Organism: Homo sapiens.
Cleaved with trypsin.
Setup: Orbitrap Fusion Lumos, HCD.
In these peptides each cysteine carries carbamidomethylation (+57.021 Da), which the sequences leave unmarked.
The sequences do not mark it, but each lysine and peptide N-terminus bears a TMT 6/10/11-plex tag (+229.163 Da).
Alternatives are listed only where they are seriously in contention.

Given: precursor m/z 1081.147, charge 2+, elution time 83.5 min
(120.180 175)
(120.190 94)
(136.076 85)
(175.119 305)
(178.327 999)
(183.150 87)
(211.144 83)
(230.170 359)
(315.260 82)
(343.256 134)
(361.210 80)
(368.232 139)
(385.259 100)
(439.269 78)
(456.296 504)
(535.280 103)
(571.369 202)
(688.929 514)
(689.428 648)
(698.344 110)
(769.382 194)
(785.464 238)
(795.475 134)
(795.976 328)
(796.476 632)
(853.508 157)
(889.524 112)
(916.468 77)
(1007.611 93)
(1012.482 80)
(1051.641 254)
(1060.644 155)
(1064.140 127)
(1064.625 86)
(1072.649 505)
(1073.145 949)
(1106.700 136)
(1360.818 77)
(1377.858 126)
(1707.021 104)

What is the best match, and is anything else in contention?
LLDVDNRVVLPIEAPIR (confidence 99%)

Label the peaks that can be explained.
- y1, 175.119
- y3, 385.259
- y4, 456.296
- y7, 795.475
- y10, 1106.700
- y12++, 688.929
- y14++, 795.976
- b1, 343.256
- b3, 571.369
- b5, 785.464
- b13++, 853.508
- y3-NH3, 368.232
- y4-NH3, 439.269
- a1, 315.260
- precursor-NH3++, 1072.649
- whole tag, 230.170
- y12++ 13C, 689.428
- precursor-NH3++ 13C, 1073.145

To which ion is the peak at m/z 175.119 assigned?
The ion y1 accounts for m/z 175.119: the last residue (R), charge 1+.

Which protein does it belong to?
Cytochrome c oxidase subunit 2 (MT-CO2, P00403), residues 135 to 151.

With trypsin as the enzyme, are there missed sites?
The number of missed sites is 1: after R7.

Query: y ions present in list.
y1, y3, y4, y7, y10, y12 and y14.